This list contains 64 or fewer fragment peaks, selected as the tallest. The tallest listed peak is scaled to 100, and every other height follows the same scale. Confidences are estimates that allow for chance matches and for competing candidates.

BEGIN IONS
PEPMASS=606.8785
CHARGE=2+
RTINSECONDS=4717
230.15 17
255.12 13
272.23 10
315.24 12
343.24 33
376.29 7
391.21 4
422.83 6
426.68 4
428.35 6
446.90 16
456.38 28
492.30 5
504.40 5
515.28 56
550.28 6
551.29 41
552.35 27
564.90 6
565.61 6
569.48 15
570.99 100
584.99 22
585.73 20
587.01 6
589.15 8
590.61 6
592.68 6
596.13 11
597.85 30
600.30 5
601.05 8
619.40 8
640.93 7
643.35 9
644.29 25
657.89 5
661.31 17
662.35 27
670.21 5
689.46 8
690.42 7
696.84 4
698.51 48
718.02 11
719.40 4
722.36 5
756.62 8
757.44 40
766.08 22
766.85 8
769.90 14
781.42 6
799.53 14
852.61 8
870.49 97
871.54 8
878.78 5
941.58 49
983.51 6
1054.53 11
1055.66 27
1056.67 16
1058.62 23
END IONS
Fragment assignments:
* 255.12 = y2-NH3
* 272.23 = y2
* 315.24 = a1
* 343.24 = y3 or b1
* 428.35 = a2
* 456.38 = b2
* 515.28 = y5
* 569.48 = b3
* 597.85 = parent-H2O++
* 644.29 = y6
* 698.51 = b4
* 757.44 = y7
* 781.42 = b5-H2O
* 799.53 = b5
* 852.61 = b6-H2O
* 870.49 = y8
* 871.54 = y8 isotope
* 941.58 = b7
Rank 1: [TMT6plex]-LLLETAAPR
Confidence in the match: 99%
Runners-up: none close
PTMs: a TMT 6/10/11-plex tag on the N-terminus | Monoisotopic mass: 1211.7441 Da | Precursor error: -1.3 ppm | Cleavages seen: 6 of 8 | Source protein: Axin-1 (AXIN1, O15169) | Protein positions: 271-279 | Taxon: Homo sapiens | Order taken from the database: P8-R9

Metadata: The sample was taken from Homo sapiens. Sample details: fraction: 18. Enzymatic digestion was performed using trypsin. For these measurements the instrument was Orbitrap Fusion Lumos and fragmentation was done by CID. Fragments were measured at unit resolution, so match them within 0.5 m/z.